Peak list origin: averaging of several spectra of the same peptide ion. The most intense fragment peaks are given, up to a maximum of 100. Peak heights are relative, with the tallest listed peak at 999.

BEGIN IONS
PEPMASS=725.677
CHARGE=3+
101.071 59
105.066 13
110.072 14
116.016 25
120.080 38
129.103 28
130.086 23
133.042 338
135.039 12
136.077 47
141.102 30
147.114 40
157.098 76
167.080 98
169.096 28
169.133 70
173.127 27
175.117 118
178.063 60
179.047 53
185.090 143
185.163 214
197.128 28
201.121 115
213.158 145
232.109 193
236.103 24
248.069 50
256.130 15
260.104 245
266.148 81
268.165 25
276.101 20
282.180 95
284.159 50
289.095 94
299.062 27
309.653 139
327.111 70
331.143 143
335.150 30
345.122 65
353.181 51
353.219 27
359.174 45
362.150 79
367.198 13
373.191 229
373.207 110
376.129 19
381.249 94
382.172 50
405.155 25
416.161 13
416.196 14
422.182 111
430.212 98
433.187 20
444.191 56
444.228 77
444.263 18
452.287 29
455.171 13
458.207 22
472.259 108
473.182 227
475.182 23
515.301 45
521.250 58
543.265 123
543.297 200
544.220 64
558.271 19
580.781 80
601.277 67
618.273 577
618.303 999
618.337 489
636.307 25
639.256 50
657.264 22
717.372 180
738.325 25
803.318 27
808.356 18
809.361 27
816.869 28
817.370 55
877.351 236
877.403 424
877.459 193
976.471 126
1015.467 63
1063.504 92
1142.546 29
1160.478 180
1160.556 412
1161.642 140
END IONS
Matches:
  IVC[Carbamidomethyl]VAPSC[Carbamidomethyl]QPSVC[Carbamidomethyl]VPVSC[Carbamidomethyl]R	0.99
Mods: carbamidomethylation on C3, carbamidomethylation on C8, carbamidomethylation on C13 and carbamidomethylation on C18; Chemical formula: C89H151N27O28S4; Bonds covered: 14 of 18; Taxon: Homo sapiens; Order not fixed by the main ion series: I1-V2, P6-Q9
Ion assignments:
  101.071 imm Q
  133.042 imm C(cam)
  141.102 internal AP-CO
  157.098 internal PS-CO
  167.080 internal PS-H2O
  169.096 internal AP
  169.133 internal VP-CO
  175.117 y1
  185.090 internal PS
  185.163 a2
  197.128 internal VP
  213.158 b2
  232.109 internal VC[Carbamidomethyl]-CO
  248.069 internal SC[Carbamidomethyl]
  256.130 internal APS
  260.104 internal VC[Carbamidomethyl]
  266.148 internal PSV-H2O
  268.165 internal VAP
  284.159 internal PSV
  289.095 internal C[Carbamidomethyl]Q
  309.653 y5++
  327.111 internal PSC[Carbamidomethyl]-H2O
  331.143 internal C[Carbamidomethyl]VA
  335.150 y2
  345.122 internal PSC[Carbamidomethyl]
  359.174 internal VC[Carbamidomethyl]V
  373.191 b3
  376.129 internal SC[Carbamidomethyl]Q
  405.155 y3-NH3
  416.161 internal APSC[Carbamidomethyl]
  422.182 y3
  430.212 internal VC[Carbamidomethyl]VA
  444.191 internal PSVC[Carbamidomethyl]
  444.263 a4
  472.259 b4
  473.182 internal PSC[Carbamidomethyl]Q
  515.301 a5
  521.250 y4
  543.265 internal PSVC[Carbamidomethyl]V
  543.297 b5
  580.781 y10++
  601.277 y5-NH3
  618.303 y5
  657.264 internal PSC[Carbamidomethyl]QPS
  717.372 y6
  808.356 y14-NH3++
  816.869 y14++
  817.370 y14++ M+1
  877.403 y7
  976.471 y8
  1015.467 b9
  1063.504 y9
  1142.546 y10-H2O
  1160.556 y10

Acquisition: This one is from Homo sapiens. Fragmentation by HCD.